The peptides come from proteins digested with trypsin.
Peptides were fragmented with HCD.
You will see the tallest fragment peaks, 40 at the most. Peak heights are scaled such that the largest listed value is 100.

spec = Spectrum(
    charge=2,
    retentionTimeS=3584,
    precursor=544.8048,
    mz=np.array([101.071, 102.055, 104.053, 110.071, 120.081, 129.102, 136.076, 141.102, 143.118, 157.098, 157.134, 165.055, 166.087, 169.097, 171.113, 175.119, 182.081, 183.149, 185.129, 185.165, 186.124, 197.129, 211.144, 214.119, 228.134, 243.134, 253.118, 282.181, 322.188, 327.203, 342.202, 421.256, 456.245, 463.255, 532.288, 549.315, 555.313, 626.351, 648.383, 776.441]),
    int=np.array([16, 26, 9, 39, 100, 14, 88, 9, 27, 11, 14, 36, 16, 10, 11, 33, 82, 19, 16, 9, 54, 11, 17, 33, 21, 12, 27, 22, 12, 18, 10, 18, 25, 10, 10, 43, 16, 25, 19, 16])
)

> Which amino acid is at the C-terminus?
Tyrosine, written Y.

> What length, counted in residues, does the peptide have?
The peptide has 10 residues.

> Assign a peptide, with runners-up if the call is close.
NVIEVAPLAY (confidence 99%)

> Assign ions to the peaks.
102.055 immonium E, 136.076 immonium Y, 182.081 y1+, 186.124 a2+, 214.119 b2+, 253.118 y2+, 282.181 APL internal, 327.203 b3+, 342.202 VIE internal, 456.245 b4+, 463.255 y4+, 555.313 b5+, 626.351 b6+

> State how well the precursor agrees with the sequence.
Referenced to the computed m/z of 544.8030, the error is +3.4 ppm.